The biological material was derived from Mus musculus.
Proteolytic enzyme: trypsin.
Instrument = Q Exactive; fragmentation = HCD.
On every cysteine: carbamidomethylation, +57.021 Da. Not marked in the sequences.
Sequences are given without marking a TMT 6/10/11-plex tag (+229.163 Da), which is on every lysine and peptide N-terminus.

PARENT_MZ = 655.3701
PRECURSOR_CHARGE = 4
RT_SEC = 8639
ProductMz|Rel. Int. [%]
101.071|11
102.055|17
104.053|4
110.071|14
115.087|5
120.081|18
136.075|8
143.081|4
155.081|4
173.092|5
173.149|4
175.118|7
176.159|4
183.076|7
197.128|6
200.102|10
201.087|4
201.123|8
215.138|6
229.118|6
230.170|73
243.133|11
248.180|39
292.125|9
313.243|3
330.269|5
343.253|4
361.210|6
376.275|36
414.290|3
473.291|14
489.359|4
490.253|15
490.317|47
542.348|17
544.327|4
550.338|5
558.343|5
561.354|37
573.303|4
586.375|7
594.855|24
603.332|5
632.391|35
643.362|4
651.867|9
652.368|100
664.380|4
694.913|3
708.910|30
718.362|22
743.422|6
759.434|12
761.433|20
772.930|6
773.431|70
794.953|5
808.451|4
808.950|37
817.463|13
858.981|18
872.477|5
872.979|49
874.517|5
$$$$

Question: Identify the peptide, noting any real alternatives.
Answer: MEIDLKDLEAQIEAANK
Certainty: 99%

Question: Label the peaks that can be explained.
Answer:
652.37,b7++
230.17,cleaved tag
773.43,b9++
872.98,b11++
490.32,y2+
561.35,y3+
808.95,b10++
376.28,y1+
632.39,y4+
708.91,b8++
594.86,b6++
718.36,b4+
761.43,y5+
102.06,imm. E
490.25,b2+
473.29,y2-NH3+
101.07,imm. Q
243.13,internal-EI
200.10,internal-AQ
201.12,internal-ID-CO
183.08,internal-EA-H2O
586.38,internal-DLK
743.42,y5-H2O+
361.21,b1+
229.12,internal-ID
215.14,internal-EI-CO
603.33,b3+
874.52,y6+
115.09,internal-AA-CO
173.09,internal-EA-CO
201.09,internal-EA
643.36,b7-H2O++
544.33,y3-NH3+
143.08,internal-AA
104.05,imm. M

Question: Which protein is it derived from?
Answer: Myosin-10 (Myh10, Q61879), residues 1622 to 1638.

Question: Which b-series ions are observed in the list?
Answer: b1, b2, b3, b4, b6, b7, b8, b9, b10 and b11.